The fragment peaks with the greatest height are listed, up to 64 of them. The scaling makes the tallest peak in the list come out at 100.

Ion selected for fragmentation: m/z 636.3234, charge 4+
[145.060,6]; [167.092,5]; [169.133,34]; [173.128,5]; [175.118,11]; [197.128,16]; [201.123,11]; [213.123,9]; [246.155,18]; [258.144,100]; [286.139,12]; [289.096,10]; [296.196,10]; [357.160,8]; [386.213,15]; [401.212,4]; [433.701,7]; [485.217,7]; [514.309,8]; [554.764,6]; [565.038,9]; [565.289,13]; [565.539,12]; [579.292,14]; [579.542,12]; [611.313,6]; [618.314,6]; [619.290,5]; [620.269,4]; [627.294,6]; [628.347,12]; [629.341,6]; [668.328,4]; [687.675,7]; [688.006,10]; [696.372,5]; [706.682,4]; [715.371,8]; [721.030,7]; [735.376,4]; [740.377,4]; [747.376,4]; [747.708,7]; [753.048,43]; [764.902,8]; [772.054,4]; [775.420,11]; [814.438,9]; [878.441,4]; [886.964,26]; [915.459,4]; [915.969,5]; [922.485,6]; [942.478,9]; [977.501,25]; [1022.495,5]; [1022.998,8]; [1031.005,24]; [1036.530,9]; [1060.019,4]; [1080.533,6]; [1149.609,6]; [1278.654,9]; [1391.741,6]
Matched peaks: 175.12: y1, 386.21: y3, 514.31: y4, 628.35: y5, 775.42: y6, 922.49: y7, 1036.53: y8, 1149.61: y9, 1278.65: y10, 1391.74: y11, 696.37: y11++, 764.90: y12++, 886.96: y14++, 1031.01: y16++, 687.68: y16+++, 1080.53: y17++, 753.05: y18+++, 565.04: y18++++, 286.14: b2, 878.44: y14-NH3++, 942.48: y15-NH3++, 1022.50: y16-NH3++, 145.06: a1, 258.14: a2, 169.13: internal PV-CO, 197.13: internal PV, 289.10: internal C(+57.02)Q, 357.16: internal PVC(+57.02), 485.22: internal PVC(+57.02)Q, 565.29: y18++++ M+1, 565.54: y18++++ M+2, 688.01: y16+++ M+1, 1023.00: y16-NH3++ M+1
Best hit: (+57.02)-DIPVC(+57.02)QPFHLELNFFNKPNR (prob. 0.55); or D(+57.02)IPVC(+57.02)QPFHLELNFFNKPNR (prob. 0.15)
Positional isomers that this scan does not fully resolve.

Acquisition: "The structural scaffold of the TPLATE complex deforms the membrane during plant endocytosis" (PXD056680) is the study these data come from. Organism: Arabidopsis thaliana. The peptides result from digestion with trypsin.